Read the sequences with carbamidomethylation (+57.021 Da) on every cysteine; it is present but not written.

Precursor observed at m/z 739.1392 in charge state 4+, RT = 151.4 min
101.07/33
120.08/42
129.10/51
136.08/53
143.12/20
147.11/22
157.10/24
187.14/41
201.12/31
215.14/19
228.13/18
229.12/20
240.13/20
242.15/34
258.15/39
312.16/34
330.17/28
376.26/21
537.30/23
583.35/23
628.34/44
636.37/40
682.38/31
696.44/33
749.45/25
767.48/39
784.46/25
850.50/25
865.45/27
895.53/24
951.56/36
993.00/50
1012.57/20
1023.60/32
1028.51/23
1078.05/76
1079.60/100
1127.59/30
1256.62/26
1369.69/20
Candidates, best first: {"VGTLDTLVGLSDDLGKLDIYCESITKK": 0.90}
Theoretical neutral mass: 2952.5366 Da
Share of listed intensity explained: 53%
Cleavages seen: 10 of 26
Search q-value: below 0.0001
Measured neutral mass: 2952.528 Da
Residues whose order the peaks leave open: V1-G2, L4-L7, G9-L10, S11-L17, D18-I19, C21-I24, T25-K26
Peak assignments: 147.11: y1; 376.26: y3; 865.45: y7; 1028.51: y8; 1256.62: y10; 993.00: y17++; 1078.05: y19++; 1127.59: y20++; 157.10: b2; 258.15: b3; 240.13: b3-H2O; 682.38: b7-H2O; 951.56: b10-H2O; 129.10: a2; 187.14: TL-CO internal; 201.12: LS internal; 215.14: TL internal; 229.12: LD internal; 312.16: TLD-H2O internal; 330.17: TLD internal; 136.08: immonium Y

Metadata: In terms of species, the sample is from Dreissena rostriformis bugensis. Experimental condition: material: digestive gland. Proteolytic enzyme: trypsin. Data were collected on Q Exactive HF-X.